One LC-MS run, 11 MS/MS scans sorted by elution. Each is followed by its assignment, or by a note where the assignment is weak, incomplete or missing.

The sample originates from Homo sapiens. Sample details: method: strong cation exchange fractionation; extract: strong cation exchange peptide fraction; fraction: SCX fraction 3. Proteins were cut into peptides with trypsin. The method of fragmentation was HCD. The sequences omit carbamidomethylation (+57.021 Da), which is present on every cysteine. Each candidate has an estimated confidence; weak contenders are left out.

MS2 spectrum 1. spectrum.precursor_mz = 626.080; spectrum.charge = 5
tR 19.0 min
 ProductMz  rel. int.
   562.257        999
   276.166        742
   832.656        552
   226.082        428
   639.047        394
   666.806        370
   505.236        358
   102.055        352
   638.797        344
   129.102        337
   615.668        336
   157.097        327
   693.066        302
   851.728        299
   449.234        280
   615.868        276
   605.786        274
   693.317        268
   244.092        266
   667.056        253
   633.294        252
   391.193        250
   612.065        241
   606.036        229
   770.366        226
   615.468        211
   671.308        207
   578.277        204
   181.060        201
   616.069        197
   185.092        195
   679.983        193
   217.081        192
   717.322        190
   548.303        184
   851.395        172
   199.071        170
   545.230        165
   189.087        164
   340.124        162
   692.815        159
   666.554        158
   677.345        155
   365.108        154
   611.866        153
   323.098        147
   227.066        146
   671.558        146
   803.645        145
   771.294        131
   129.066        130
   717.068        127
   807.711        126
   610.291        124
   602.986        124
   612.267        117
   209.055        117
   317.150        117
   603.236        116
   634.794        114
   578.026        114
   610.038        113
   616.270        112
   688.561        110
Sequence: ENNSEDQGSKASENNENKKETDEVSNTK selected as M+1
Match probability: 0.80
Fragment ions: a1 102.055, y1-18 129.102, b2-18 226.082, b2-17 227.066, b2 244.092, b3-18 340.124, y4 449.234, b10(2+) 545.230, y5 548.303, y6 677.345, y21(3+) 770.366, y23(3+) 851.395, y23(3+) 13C 851.728

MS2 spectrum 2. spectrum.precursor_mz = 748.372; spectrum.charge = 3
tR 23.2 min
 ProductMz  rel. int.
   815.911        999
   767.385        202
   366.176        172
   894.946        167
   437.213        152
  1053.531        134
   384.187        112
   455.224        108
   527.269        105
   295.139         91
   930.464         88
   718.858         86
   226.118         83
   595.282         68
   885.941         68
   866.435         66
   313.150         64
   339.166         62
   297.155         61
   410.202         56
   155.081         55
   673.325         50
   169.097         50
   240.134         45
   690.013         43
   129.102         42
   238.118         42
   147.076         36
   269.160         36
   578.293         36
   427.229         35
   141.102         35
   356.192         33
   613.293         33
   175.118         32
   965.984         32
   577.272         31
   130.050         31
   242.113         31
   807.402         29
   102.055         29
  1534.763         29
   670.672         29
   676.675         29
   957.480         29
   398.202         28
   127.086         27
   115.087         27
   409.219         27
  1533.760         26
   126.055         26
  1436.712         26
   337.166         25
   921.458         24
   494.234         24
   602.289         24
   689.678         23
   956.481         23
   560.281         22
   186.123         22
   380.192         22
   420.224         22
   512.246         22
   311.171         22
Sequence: ASGPAAGTPPPQSAPPKENPSER
Match probability: 0.98
Chemical formula: C95H151N29O34 | Matched intensity: 81%
Fragment ions: imm. E 102.055, int. GP-28 127.086, int. PA-28 141.102, int. GP 155.081, int. PA 169.097, y1 175.118, int. PQ 226.118, int. PAA 240.134, int. SGP 242.113, b4-18 295.139, int. GPAA 297.155, b4 313.150, a5 356.192, b5 384.187, int. PAAGT 398.202, int. PPQS 410.202, int. PPPQ 420.224, a6 427.229, b6-18 437.213, b6 455.224, b7-18 494.234, b7 512.246, y9(2+) 527.269, int. PPPQSA 578.293, b8-18 595.282, y5 602.289, b8 613.293, y20(3+) 676.675, y13(2+) 718.858, y14(2+) 767.385, b10 807.402, y15(2+) 815.911, y16(2+) 866.435, y17-18(2+) 885.941, y17(2+) 894.946, y18-18(2+) 921.458, y18(2+) 930.464, y8 956.481, y19(2+) 965.984, y9 1053.531, y13 1436.712, y14 1533.760, y14 13C 1534.763

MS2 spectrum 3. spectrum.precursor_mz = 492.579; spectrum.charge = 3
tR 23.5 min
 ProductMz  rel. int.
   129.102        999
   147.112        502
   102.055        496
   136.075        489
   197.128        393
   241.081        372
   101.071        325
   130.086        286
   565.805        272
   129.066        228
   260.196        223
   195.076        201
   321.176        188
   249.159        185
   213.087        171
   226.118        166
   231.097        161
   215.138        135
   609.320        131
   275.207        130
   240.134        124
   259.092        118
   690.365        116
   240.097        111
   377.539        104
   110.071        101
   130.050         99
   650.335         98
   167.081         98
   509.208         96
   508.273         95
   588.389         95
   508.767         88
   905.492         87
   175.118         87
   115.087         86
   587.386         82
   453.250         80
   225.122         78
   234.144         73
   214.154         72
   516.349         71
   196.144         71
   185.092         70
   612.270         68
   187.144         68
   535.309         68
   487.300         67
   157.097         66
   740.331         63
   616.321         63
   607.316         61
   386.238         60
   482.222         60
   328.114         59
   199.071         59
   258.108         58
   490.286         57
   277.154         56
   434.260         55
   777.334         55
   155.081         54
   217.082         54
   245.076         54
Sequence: EESPQSKAETELK
Match probability: 0.99
Chemical formula: C61H102N16O26 | Matched intensity: 48%
Fragment ions: imm. Q 101.071, a1 102.055, y1-18 129.102, y1-17 130.086, y1 147.112, a2 231.097, b2-18 241.081, b2 259.092, y2 260.196, b3-18 328.114, y10(3+) 377.539, y8(2+) 453.250, y4 490.286, y9-18(2+) 508.273, y9-17(2+) 508.767, y10(2+) 565.805, y11(2+) 609.320, y6 690.365, y8 905.492

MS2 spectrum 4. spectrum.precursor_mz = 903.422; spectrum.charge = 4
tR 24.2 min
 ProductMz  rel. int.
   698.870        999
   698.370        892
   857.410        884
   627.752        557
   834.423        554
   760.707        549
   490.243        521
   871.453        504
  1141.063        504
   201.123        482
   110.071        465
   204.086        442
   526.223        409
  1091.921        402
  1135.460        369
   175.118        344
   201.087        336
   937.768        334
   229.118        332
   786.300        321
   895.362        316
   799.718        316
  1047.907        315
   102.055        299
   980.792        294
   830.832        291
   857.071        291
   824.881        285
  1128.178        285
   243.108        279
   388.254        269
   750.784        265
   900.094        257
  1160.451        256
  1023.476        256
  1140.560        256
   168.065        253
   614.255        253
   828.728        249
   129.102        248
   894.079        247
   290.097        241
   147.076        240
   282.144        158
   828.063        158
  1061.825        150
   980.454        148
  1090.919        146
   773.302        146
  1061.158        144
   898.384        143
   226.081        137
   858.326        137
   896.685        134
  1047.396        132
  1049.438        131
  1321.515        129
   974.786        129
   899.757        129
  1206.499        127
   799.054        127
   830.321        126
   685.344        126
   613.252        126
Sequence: EVAENQQNQSSDPEEEKGSQPPPAAESQSSLRR selected as M+1
Match probability: 0.80
Fragment ions: a1 102.055, y1 175.118, a2 201.123, b2 229.118, b3-18 282.144, int. SSD 290.097, y19(3+) 685.344, y13(2+) 698.370, y13(2+) 13C 698.870, y21(3+) 760.707, y22(3+) 799.054, y23(3+) 828.063, y16(2+) 834.423, y24(3+) 857.071, y24(3+) 13C 857.410, y25(3+) 899.757, y25(3+) 13C 900.094, y26(3+) 937.768, y27(3+) 980.454, y27(3+) 13C 980.792, y29(3+) 1061.158, y21(2+) 1140.560, y21(2+) 13C 1141.063

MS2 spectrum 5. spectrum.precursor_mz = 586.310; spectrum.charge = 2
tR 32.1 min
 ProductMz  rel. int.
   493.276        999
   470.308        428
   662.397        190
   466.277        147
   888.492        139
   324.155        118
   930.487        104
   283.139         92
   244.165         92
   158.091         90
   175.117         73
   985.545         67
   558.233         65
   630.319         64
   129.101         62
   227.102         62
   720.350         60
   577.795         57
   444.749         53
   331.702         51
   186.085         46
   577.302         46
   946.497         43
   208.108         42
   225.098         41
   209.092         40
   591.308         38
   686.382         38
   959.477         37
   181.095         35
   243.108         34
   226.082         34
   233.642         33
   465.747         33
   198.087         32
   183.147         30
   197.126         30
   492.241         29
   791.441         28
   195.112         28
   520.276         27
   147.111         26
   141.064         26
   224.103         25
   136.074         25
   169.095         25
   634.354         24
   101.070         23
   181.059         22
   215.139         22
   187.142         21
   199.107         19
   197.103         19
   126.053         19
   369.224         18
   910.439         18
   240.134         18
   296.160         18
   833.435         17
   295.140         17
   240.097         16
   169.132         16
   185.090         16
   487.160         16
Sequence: N[+0.9840]APPEPVPPPR
Match probability: 0.75
Next best: NAPPEPVPPPR selected as M+1 (0.25)
Either deamidation, or the instrument picked a heavier isotope.
Fragment ions, taking the likeliest candidate: y1-17 158.091, int. AP 169.095, int. PV-28 169.132, y1 175.117, int. PP 195.112, int. PV 197.126, int. PE-28 199.107, int. PE-18 209.092, int. PE 227.102, int. PPE 324.155, y6(2+) 331.702, y3 369.224, y8(2+) 444.749, y4 466.277, y9(2+) 493.276, y10-17(2+) 520.276, p-18(2+) 577.302, p-17(2+) 577.795, y6 662.397, y7 791.441, y8 888.492, y9 985.545

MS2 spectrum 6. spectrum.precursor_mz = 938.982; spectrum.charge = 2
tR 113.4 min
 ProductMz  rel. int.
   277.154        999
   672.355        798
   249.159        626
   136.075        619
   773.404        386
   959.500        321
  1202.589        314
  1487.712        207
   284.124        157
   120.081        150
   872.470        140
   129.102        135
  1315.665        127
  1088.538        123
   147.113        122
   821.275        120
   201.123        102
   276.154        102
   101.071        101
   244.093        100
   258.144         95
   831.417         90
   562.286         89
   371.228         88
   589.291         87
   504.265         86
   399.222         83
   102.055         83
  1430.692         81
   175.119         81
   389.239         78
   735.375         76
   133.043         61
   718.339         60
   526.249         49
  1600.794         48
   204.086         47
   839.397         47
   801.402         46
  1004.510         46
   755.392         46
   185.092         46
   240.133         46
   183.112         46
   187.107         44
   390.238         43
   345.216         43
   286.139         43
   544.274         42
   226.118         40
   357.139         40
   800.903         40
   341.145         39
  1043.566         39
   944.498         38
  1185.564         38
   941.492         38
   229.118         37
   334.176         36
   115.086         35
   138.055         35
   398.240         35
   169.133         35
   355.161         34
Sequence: LYIGN[+0.9840]LNESVTPADLEK
Match probability: 0.99
Chemical formula: C83H133N19O30 | Matched intensity: 82%
Fragment ions: imm. E 102.055, y1-18 129.102, imm. Y 136.075, y1 147.113, int. VT-18 183.112, int. SV 187.107, int. VT 201.123, int. N[+0.9840]L 229.118, int. NE 244.093, a2 249.159, y2-18 258.144, y2 276.154, b2 277.154, int. PAD 284.124, int. IGN[+0.9840] 286.139, int. YIG 334.176, y3-18 371.228, y3 389.239, b3 390.238, int. IGN[+0.9840]L 399.222, y4 504.265, int. PADLE 526.249, b5-18 544.274, b5 562.286, y6 672.355, y7-18 755.392, y7 773.404, y15(2+) 800.903, y15(2+) 13C 801.402, y8 872.470, y9-18 941.492, y9 959.500, y10 1088.538, y11-17 1185.564, y11 1202.589, y12 1315.665, y13 1430.692, y14 1487.712, y15 1600.794

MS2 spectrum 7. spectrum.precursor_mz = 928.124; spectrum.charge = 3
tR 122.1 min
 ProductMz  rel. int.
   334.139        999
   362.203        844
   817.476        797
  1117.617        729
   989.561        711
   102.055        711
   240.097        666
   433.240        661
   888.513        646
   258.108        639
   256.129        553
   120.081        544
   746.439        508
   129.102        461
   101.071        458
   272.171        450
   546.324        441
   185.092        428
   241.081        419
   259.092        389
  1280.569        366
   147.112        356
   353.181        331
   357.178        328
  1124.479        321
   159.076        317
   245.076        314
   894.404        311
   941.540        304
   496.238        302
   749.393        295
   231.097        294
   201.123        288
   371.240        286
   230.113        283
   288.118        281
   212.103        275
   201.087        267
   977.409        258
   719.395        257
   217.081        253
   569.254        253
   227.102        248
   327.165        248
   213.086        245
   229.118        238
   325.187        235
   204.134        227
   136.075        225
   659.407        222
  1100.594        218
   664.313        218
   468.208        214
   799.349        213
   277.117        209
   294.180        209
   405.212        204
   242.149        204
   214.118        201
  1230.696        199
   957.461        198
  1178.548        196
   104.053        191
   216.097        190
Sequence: EQLDTETSTTQSETIQTAASLLASQK selected as M+1
Match probability: 0.85
Next best: EQLDTETSTTQ[+0.9840]SETIQTAASLLASQK (0.05)
Either deamidation, or the instrument picked a heavier isotope.
Chemical formula: C114H193N31O49 | Matched intensity: 57%
Fragment ions, taking the likeliest candidate: imm. Q 101.071, a1 102.055, y1-18 129.102, y1 147.112, int. AS 159.076, int. SL 201.123, int. TE-18 213.086, int. QS 216.097, int. DT 217.081, int. LD 229.118, a2 230.113, int. TE 231.097, b2-18 240.097, b2-17 241.081, int. QL 242.149, b2 258.108, b3-18 353.181, int. QLD 357.178, y3 362.203, y4 433.240, b4-18 468.208, y5 546.324, b5-18 569.254, y6 659.407, y7 746.439, b7-18 799.349, y8 817.476, y9 888.513, y10 989.561, y11-17 1100.594, y11 1117.617, y12 1230.696

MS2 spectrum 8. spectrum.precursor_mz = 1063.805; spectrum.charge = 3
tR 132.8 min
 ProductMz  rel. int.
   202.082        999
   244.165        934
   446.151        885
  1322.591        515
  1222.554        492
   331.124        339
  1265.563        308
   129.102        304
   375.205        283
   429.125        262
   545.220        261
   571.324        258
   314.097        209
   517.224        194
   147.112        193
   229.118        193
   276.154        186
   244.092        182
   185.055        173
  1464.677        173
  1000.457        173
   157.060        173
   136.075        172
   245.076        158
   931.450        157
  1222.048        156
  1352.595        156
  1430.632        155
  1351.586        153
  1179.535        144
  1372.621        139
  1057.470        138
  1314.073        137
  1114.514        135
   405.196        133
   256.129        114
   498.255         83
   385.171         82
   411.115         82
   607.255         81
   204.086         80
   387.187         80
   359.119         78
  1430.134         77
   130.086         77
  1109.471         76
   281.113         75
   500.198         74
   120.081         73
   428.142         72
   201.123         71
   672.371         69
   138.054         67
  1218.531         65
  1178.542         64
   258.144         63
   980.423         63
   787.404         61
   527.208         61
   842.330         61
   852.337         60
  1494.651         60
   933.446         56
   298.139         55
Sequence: SNEDVNSSELDEEYLIELEKNMSDEEK selected as M+1
Match probability: 0.90
Chemical formula: C131H206N32O58S | Matched intensity: 68%
Fragment ions: y1-18 129.102, y1-17 130.086, imm. Y 136.075, y1 147.112, b2-17 185.055, int. LD-28 201.123, b2 202.082, int. LD 229.118, int. NE 244.092, int. ED 245.076, y2-18 258.144, y2 276.154, b3-17 314.097, b3 331.124, int. NED 359.119, y3-18 387.187, y3 405.196, b4-18 428.142, b4-17 429.125, b4 446.151, a5 517.224, b5-18 527.208, b5 545.220, y5 607.255, y7 852.337, y8 980.423, y17(2+) 1057.470, y9 1109.471, y19(2+) 1178.542, y20(2+) 1222.048, y10 1222.554, y21(2+) 1265.563, y22-17(2+) 1314.073, y22(2+) 1322.591, y11 1351.586, y11 13C 1352.595, y12 1464.677

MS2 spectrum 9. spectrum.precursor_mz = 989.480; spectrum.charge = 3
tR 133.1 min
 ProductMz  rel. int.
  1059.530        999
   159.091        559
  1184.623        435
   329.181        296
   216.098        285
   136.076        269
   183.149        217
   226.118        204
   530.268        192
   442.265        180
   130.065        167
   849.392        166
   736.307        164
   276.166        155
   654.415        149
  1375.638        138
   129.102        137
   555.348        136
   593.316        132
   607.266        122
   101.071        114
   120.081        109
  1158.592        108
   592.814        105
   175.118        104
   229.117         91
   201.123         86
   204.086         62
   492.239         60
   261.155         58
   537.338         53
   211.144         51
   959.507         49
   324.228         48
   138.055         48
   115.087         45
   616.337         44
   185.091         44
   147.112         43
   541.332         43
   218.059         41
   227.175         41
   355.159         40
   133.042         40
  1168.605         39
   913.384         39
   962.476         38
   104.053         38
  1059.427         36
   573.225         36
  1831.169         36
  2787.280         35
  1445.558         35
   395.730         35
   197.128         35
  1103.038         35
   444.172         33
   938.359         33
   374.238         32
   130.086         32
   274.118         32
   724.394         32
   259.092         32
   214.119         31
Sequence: SQLLLVNSTQDNNYGCVPLLEDSETR selected as M+1
Match probability: 0.90
Chemical formula: C124H201N35O47S | Matched intensity: 58%
Fragment ions: imm. Q 101.071, imm. C(cam) 133.042, imm. Y 136.076, y1 175.118, int. PL-28 183.149, int. VP 197.128, int. PL 211.144, int. VN 214.119, b2 216.098, int. GC 218.059, int. LL 227.175, y2 276.166, int. PLL 324.228, b3 329.181, b4 442.265, y4 492.239, y9(2+) 530.268, b5-18 537.338, b5 555.348, y5 607.266, b6 654.415, y6 736.307, y7 849.392, y8 962.476, y9 1059.530, y10 1158.592, y12 1375.638

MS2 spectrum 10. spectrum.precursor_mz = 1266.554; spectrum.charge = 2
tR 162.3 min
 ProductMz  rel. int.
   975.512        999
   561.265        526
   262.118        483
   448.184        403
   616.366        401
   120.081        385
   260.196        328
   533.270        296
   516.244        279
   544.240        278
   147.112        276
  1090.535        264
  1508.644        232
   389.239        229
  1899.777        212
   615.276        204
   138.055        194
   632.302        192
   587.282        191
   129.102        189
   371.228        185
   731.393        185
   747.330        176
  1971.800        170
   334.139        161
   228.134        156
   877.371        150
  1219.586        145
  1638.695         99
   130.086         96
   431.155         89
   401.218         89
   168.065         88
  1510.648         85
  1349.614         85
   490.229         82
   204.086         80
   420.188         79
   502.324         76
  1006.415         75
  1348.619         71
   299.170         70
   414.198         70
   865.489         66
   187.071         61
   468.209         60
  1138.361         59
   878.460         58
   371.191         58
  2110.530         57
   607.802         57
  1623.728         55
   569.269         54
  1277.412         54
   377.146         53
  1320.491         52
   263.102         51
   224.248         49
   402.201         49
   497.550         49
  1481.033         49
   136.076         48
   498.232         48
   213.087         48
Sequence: ADFNLADFECEEDPFDNLELK selected as M+1
Match probability: 0.90
Chemical formula: C111H159N25O41S | Matched intensity: 81%
Fragment ions: imm. F 120.081, y1-18 129.102, y1-17 130.086, y1 147.112, b2 187.071, int. DP 213.087, int. NL 228.134, y2 260.196, int. FN 262.118, int. DF 263.102, int. NLA 299.170, b3 334.139, y3-18 371.228, int. DFN 377.146, y3 389.239, int. NLAD 414.198, a4 420.188, b4-17 431.155, b4 448.184, int. DFNL 490.229, y4 502.324, a5 533.270, b5-17 544.240, b5 561.265, int. PFDNL 587.282, b6-17 615.276, y5 616.366, b6 632.302, y6 731.393, b7 747.330, b8-17 877.371, y7 878.460, y8 975.512, b9-17 1006.415, y9 1090.535, y10 1219.586, y11 1348.619, y11 13C 1349.614, y12 1508.644, y15 1899.777

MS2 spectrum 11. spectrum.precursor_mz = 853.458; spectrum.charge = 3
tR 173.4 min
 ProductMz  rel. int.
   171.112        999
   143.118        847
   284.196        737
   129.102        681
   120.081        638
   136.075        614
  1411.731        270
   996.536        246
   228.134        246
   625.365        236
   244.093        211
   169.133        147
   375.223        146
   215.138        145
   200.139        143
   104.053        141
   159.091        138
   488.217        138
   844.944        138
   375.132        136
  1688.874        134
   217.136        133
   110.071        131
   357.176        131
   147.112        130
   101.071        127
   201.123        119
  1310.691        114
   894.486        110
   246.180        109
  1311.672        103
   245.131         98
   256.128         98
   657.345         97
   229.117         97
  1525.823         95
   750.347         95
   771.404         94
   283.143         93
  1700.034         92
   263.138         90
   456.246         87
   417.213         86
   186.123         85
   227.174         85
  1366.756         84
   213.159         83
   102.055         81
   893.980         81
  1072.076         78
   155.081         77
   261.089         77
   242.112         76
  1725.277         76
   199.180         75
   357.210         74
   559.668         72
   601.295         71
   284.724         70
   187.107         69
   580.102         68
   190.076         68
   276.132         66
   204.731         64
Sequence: AVLMENIVYLTNSLELEHIEVK selected as M+1
Match probability: 0.90
Chemical formula: C115H189N27O36S | Matched intensity: 70%
Fragment ions: imm. E 102.055, imm. M 104.053, imm. H 110.071, y1-18 129.102, imm. Y 136.075, a2 143.118, y1 147.112, b2 171.112, int. NI-28 200.139, int. SL 201.123, int. VL 213.159, int. LT 215.138, int. LM-28 217.136, int. NI 228.134, int. EV 229.117, int. EN 244.093, int. LM 245.131, y2 246.180, int. ME 261.089, int. VY 263.138, b3 284.196, int. ENI 357.176, y3-18 357.210, int. MEN 375.132, y3 375.223, int. ENIV 456.246, int. LMEN 488.217, y5 625.365, b7 771.404, y15(2+) 893.980, y15(2+) 13C 894.486, y8 996.536, y11 1310.691, y12 1411.731